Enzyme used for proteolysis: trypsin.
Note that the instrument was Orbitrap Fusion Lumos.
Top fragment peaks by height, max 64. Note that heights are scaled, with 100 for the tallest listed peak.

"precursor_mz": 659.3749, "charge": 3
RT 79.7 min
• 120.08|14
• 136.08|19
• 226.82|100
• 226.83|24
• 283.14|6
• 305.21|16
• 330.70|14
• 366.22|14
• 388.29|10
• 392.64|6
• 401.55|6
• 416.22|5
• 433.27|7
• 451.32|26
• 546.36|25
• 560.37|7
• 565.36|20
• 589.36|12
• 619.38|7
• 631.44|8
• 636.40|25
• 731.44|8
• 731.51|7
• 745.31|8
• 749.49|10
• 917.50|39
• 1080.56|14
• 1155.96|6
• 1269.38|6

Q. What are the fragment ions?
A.
  451.32 y1
  565.36 y2
  636.40 y3
  749.49 y4
  589.36 b3
  731.44 b5
  917.50 b7
  1080.56 b8
  619.38 y3-NH3
  120.08 Imm-F
  136.08 Imm-Y
  305.21 cleaved tag

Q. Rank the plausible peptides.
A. (tmtpro)-LGNAAADYFIANK(tmtpro), 0.99

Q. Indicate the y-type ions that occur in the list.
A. y1, y2, y3 and y4.

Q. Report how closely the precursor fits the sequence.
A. Referenced to the computed m/z of 659.3747, the error is +0.2 ppm.

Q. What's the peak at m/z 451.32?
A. Assignment for m/z 451.32: y1, i.e. the last residue (K), charge 1+.

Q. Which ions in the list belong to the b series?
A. b3, b5, b7 and b8.